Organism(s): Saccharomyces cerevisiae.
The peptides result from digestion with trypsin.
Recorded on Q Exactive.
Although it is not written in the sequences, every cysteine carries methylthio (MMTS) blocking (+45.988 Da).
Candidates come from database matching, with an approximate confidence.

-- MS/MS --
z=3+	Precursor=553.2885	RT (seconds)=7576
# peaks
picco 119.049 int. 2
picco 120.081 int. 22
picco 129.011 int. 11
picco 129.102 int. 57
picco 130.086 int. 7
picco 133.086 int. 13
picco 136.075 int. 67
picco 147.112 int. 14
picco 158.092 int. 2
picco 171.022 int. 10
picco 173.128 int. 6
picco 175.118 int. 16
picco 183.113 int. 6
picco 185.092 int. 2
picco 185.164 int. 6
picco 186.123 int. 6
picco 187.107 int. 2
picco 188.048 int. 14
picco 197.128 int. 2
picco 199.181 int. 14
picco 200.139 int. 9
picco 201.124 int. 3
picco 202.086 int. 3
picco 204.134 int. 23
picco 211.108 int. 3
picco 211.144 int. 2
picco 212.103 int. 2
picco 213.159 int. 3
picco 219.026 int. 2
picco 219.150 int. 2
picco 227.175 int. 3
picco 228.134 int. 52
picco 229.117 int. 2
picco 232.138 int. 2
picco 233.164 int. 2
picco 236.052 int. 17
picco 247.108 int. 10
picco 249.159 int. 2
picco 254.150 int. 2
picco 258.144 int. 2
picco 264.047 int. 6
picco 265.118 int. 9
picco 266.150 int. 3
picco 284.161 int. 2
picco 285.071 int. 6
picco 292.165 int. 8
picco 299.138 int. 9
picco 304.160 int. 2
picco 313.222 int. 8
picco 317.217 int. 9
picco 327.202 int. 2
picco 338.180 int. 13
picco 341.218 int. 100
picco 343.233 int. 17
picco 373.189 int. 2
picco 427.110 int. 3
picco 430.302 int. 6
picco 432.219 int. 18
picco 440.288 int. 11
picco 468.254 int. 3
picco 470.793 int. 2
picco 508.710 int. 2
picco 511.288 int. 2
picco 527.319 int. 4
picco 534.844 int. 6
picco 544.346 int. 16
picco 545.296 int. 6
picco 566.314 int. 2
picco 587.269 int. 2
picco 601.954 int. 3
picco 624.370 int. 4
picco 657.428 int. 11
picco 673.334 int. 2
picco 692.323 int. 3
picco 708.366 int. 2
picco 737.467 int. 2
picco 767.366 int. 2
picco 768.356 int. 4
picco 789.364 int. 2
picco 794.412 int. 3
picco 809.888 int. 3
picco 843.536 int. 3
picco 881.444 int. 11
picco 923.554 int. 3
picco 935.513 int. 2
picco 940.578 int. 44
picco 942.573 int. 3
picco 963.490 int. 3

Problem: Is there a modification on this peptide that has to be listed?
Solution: None to report.

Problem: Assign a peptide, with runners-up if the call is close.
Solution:
1) NCYYKPSVLNLIGK - confident

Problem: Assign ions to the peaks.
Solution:
129.102,y1-H2O
130.086,y1-NH3
136.075,imm. Y
147.112,y1
186.123,y2-H2O
187.107,y2-NH3
204.134,y2
236.052,a2
264.047,b2
266.150,int PSV-H2O
284.161,int PSV
317.217,y3
327.202,int VLN
341.218,int LNL
427.110,b3
430.302,y4
440.288,int VLNL
470.793,y9++
511.288,int PSVLN
527.319,y5-NH3
534.844,y10++
544.346,y5
624.370,int PSVLNL
657.428,y6
843.536,y8
923.554,y9-NH3
940.578,y9

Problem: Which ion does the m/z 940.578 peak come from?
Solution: Ion: y9. m/z: 940.578. Corresponds to the last 9 residues (PSVLNLIGK), charge 1+.

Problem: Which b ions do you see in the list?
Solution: b2 and b3.

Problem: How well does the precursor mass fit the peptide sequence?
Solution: Calculated m/z 553.2862 implies an error of +4.2 ppm.

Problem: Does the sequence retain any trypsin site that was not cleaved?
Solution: None were missed.